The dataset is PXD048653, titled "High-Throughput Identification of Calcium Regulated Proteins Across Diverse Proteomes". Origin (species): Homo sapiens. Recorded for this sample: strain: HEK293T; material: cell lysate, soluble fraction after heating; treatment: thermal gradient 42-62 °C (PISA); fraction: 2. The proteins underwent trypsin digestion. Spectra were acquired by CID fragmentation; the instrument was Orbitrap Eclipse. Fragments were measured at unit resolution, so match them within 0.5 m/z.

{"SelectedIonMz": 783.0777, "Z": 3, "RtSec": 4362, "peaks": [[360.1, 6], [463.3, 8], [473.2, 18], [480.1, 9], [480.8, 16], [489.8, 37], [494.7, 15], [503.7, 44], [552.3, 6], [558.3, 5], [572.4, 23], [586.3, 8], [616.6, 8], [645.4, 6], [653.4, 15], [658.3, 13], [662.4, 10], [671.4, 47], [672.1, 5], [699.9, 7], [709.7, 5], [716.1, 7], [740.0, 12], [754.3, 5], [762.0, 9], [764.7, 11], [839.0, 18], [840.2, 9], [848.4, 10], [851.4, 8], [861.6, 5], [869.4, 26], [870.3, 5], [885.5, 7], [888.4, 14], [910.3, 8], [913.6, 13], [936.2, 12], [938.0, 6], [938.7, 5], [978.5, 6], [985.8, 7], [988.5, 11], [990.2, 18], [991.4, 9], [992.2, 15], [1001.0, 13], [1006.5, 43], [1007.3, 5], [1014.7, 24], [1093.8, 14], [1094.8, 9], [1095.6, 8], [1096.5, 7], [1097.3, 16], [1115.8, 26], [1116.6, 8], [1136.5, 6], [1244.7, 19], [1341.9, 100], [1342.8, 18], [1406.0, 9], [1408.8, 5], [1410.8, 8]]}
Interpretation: (+304.21)-GTW(+3.99)ESHPETTELVVLQGR (0.90)
Mass error: -1.2 ppm
Explained intensity: 61%
Cleavages seen: 11 of 17
Protein: Guanine nucleotide-binding protein-like 1 (GNL1, P36915)
Residues whose order the peaks leave open: G1-T2, E4-S5, E11-V13, Q16-R18
Peaks accounted for:
360.1: y3
463.3: b2
473.2: y4
503.7: b6^2
552.3: b7^2
558.3: y10^2
572.4: y5
653.4: b3
658.3: b9-H2O^2
671.4: y6 or y12^2
740.0: y13^2
839.0: b12^2 or y15-H2O^2
851.4: b5-H2O
869.4: b5
870.3: b5 M+1
888.4: b13^2
913.6: y8
938.0: b14^2
978.5: a6
985.8: b15-H2O^2
988.5: b6-H2O
1006.5: b6
1007.3: b6 M+1
1014.7: y9
1115.8: y10
1116.6: y10 M+1
1244.7: y11
1341.9: y12
1342.8: y12 M+1